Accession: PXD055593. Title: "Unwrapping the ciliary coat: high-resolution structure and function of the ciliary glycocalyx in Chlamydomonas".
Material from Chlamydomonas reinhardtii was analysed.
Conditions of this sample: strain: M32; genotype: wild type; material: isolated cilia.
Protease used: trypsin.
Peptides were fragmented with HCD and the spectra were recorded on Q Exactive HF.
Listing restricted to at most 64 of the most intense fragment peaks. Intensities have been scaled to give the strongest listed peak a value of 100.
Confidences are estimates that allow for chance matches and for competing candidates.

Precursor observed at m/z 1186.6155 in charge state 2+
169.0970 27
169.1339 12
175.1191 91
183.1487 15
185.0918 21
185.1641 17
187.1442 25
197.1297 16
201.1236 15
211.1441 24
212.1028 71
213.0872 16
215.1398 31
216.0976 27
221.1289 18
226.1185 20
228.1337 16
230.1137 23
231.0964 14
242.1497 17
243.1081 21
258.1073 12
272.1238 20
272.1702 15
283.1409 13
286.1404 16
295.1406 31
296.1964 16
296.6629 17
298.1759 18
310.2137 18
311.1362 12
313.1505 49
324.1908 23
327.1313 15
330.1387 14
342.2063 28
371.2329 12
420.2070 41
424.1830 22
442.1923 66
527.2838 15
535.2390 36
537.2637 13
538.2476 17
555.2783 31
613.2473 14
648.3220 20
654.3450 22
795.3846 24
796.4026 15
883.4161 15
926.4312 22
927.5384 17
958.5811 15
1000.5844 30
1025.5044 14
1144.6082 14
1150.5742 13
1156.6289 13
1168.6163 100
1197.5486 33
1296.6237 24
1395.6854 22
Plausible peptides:
1. [Gln->pyro-Glu]-QVLVPNTEIVVGDVMFLDTGDK [90%]
PTMs: cyclisation to pyroglutamate on the N-terminus; Monoisotopic mass: 2371.1981 Da; Intensity explained: 18%; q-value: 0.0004; Protein match: Calcium-transporting ATPase (CHLRE_02g145100v5, A0A2K3E3U6); Protein's organism: Chlamydomonas reinhardtii; Residues whose order the peaks leave open: Q1-L3, V4-I9, G12-D13, T19-K22
Peak labels:
| m/z | ion |
|---|---|
| 296.1964 | a3 |
| 324.1908 | b3 |
| 420.2070 | y4 |
| 535.2390 | y5 |
| 648.3220 | y6 |
| 795.3846 | y7 |
| 926.4312 | y8 |
| 1025.5044 | y9 |
| 1197.5486 | y11 |
| 1296.6237 | y12 |
| 1395.6854 | y13 |